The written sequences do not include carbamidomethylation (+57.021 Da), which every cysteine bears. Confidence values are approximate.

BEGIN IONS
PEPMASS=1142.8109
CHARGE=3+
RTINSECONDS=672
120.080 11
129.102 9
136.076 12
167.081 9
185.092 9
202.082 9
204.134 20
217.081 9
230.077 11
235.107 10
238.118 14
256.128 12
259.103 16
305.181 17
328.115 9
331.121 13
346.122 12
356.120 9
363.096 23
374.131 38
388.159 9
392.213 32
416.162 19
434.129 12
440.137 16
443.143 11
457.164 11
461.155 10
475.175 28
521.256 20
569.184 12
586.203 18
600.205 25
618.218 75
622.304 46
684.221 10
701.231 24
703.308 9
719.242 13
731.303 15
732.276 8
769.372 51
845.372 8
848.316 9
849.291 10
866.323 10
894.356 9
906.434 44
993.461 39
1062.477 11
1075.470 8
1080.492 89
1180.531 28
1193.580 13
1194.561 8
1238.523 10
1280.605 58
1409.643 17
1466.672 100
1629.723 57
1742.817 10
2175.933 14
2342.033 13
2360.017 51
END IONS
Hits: {"SGNDTEDFSNPSACSDIYGESISSHFTESTGK": "99%"}
Formula: C141H208N38O60S
Precursor mass error: -0.1 ppm
Explained intensity: 87%
Cleavages seen: 22 of 31
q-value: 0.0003
Measured neutral mass: 3425.411 Da
Stretches of unproven order: S1-N3, E6-D7, S9-N10, P11-S12, A13-D16, G31-K32
Labelled peaks:
120.080	imm(F)
129.102	y1-H2O
136.076	imm(Y)
167.081	internal PS-H2O
185.092	internal PS
202.082	internal SN
204.134	y2
217.081	internal DT
230.077	internal ND
235.107	internal FS
238.118	internal PSA-H2O
256.128	internal PSA
259.103	b3
305.181	y3
328.115	internal DTE-H2O
331.121	internal NDT
346.122	internal DTE
356.120	b4-H2O
363.096	internal CSD
374.131	b4
392.213	y4
416.162	internal PSAC
457.164	b5-H2O
475.175	b5
521.256	y5
586.203	b6-H2O
618.218	internal PSACSD
622.304	y6
701.231	b7-H2O
719.242	b7
769.372	y7
848.316	b8-H2O
849.291	b8-NH3
866.323	b8
906.434	y8
993.461	y9
1062.477	y10-H2O
1080.492	y10
1180.531	y22++
1193.580	y11
1280.605	y12
1409.643	y13
1466.672	y14
1629.723	y15
1742.817	y16
2175.933	y20
2342.033	y22-H2O
2360.017	y22

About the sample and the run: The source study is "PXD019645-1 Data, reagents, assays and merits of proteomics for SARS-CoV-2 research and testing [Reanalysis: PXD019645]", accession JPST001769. The data also served to build spectral libraries for DIA and PRM assays of SARS-CoV-2 proteins. The digesting enzyme was trypsin. The instrument was Orbitrap Fusion Lumos.